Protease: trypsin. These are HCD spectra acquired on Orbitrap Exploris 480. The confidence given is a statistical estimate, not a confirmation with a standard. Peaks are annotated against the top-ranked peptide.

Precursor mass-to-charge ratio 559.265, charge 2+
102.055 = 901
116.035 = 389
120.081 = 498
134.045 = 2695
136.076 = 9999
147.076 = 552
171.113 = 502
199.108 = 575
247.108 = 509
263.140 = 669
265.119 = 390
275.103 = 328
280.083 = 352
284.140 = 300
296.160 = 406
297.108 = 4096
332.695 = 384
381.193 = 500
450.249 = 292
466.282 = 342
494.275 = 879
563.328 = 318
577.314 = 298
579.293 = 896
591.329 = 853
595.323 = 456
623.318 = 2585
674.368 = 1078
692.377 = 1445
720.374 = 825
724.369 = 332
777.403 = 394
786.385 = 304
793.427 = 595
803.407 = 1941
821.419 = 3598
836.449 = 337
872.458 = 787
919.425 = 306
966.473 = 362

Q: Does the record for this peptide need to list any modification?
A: None to report.

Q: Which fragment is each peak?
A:
134.045 y(1) +D
297.108 y(2) +Y
919.425 y(7)
199.108 b(2) +TP
296.160 b(3) +P
579.293 b(5) +PW
692.377 b(6) +L
821.419 b(7) +E
116.035 y(1)-H2O
674.368 b(6)-H2O
803.407 b(7)-H2O
966.473 b(8)-H2O
171.113 a(2)
793.427 a(7)
284.140 internal PW
381.193 internal PPW
494.275 internal PPWL
591.329 internal PPPWL
623.318 internal PPWLE
720.374 internal PPPWLE
786.385 internal PPWLEY
102.055 imm. E
136.076 imm. Y

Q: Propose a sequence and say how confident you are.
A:
1) TPPPWLEYD | firm, 99%

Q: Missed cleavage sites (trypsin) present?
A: Missed cleavages: none.

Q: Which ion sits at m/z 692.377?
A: mz=692.377; ion=b(6); description=the first 6 residues (TPPPWL), charge 1+

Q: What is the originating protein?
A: Small ribosomal subunit protein uS4 (rpsD, A0A1M4Z049, Desulfofundulus australicus), residues 168 to 176 (not unique: other genes encoding it, 1).